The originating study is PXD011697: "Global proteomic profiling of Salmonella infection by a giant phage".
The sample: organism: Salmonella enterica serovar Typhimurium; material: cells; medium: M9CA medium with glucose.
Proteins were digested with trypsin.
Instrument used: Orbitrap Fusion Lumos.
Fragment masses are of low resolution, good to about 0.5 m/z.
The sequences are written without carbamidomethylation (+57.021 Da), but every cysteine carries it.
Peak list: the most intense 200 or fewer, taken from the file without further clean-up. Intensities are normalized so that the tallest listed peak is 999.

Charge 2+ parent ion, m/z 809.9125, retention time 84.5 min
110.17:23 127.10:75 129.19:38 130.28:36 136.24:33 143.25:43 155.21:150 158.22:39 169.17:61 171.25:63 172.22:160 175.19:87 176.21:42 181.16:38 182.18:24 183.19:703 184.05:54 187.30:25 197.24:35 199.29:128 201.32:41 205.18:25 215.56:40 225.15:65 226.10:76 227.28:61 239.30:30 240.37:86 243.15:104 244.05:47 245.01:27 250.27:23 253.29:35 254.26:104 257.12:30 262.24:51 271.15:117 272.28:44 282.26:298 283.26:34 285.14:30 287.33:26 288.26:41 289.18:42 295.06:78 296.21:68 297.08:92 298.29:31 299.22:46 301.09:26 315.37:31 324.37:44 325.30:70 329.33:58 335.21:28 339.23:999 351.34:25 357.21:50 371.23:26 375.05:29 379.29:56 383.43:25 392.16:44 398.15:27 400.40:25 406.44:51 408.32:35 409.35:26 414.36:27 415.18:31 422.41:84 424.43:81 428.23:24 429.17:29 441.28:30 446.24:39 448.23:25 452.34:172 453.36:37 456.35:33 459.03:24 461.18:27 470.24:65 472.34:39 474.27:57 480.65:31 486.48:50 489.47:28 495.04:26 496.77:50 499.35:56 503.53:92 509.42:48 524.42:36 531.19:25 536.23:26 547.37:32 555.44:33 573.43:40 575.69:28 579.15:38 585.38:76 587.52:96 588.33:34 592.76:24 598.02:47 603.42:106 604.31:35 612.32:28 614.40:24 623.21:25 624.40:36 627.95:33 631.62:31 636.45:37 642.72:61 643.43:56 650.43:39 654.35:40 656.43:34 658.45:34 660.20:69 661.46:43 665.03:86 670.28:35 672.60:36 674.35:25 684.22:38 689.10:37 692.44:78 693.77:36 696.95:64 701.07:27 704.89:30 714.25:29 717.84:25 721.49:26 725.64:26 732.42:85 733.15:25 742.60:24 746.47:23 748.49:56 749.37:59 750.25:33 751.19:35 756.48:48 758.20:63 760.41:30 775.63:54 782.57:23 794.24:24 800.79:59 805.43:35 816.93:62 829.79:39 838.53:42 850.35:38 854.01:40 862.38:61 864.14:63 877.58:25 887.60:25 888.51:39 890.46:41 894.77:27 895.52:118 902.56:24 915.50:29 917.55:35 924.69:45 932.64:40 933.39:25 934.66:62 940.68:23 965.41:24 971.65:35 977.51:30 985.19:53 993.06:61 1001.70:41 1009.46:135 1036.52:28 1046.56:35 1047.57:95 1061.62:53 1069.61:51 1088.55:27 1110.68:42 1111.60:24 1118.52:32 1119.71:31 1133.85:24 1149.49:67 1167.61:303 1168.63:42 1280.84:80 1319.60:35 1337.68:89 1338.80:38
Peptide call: [+26.0157]-VGVGLGTNYEEWLR
Estimated probability: 90%
Calculated mass: 1617.8151 Da | Cleavages seen: 12 of 13 | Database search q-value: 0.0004 | Precursor neutral mass: 1617.810 Da | Residues whose order the peaks leave open: V1-G2
Ion assignments: 155.21 is a2 | 175.19 is y1 | 183.19 is b2 | 254.26 is a3 | 271.15 is y2-NH3 | 282.26 is b3 | 288.26 is y2 | 339.23 is b4 | 424.43 is a5 | 452.34 is b5 | 453.36 is b5 isotope | 474.27 is y3 | 509.42 is b6 | 585.38 is y4-H2O | 603.42 is y4 | 604.31 is y4 isotope | 732.42 is y5 | 887.60 is b9 | 895.52 is y6 | 1009.46 is y7 | 1167.61 is y9 | 1168.63 is y9 isotope | 1280.84 is y10 | 1337.68 is y11 | 1338.80 is y11 isotope